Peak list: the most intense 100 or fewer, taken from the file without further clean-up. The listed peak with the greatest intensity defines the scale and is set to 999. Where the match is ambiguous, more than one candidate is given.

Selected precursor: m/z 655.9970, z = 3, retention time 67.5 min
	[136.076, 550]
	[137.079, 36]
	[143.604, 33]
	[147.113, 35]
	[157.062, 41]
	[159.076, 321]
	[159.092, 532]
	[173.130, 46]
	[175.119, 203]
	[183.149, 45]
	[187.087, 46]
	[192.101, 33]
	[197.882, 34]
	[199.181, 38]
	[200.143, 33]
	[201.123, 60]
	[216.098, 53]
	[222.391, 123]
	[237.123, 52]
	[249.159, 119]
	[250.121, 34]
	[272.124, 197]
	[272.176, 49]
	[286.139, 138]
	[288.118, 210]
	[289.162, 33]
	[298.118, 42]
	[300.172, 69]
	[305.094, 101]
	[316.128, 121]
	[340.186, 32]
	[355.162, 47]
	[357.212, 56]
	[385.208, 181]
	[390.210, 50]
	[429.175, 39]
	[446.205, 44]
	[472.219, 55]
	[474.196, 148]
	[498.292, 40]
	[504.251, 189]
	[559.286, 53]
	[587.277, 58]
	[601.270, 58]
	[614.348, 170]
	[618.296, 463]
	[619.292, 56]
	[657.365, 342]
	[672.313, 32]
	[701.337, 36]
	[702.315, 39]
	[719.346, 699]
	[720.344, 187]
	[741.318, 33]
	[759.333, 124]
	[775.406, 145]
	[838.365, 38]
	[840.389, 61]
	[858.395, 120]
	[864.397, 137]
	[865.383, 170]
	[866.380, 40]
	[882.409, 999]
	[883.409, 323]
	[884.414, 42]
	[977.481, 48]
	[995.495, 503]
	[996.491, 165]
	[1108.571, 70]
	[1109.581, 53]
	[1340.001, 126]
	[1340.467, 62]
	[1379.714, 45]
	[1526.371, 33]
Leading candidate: SAEWLGDVLIYTNNTNR
Confidence in the match: high
Lower-ranked matches: none in contention
Modified residues: none
Theoretical neutral mass: 1964.9592 Da
Share of listed intensity explained: 79%
Bond coverage: 14 of 16
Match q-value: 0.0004
Protein match: Coatomer subunit beta' (SMACR_03013, A0A8S8ZFS9)
Organism: Sordaria macrospora
Neutral mass: 1964.969 Da
Residues the ladder does not order: S1-A2, G6-D7
Peaks accounted for:
mz,ion
136.076,imm Y
137.079,imm Y M+1
159.076,b2
159.092,imm W
175.119,y1
216.098,int. TN
272.124,int. GDV
272.176,int. WL-CO
286.139,int. LGD
288.118,b3
289.162,y2
298.118,int. EW-H2O
300.172,int. WL
316.128,int. EW
385.208,int. LGDV
390.210,y3
446.205,a4
472.219,int. WLGD
474.196,b4
504.251,y4
559.286,a5
587.277,b5
601.270,y5-NH3
618.296,y5
701.337,y6-H2O
702.315,y6-NH3
719.346,y6
720.344,y6 M+1
741.318,b7-H2O
759.333,b7
840.389,b8-H2O
858.395,b8
864.397,y7-H2O
865.383,y7-NH3
866.380,y7-NH3 M+1
882.409,y7
883.409,y7 M+1
884.414,y7 M+2
977.481,y8-H2O
995.495,y8
996.491,y8 M+1
1108.571,y9
1109.581,y9 M+1
1379.714,y12

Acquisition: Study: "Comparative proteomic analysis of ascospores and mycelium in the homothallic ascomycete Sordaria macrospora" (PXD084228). Sample from Sordaria macrospora. Recorded for this sample: genotype: wild type; medium: SWG medium. Cleavage enzyme: trypsin. Instrument: Q Exactive HF; fragmentation: HCD.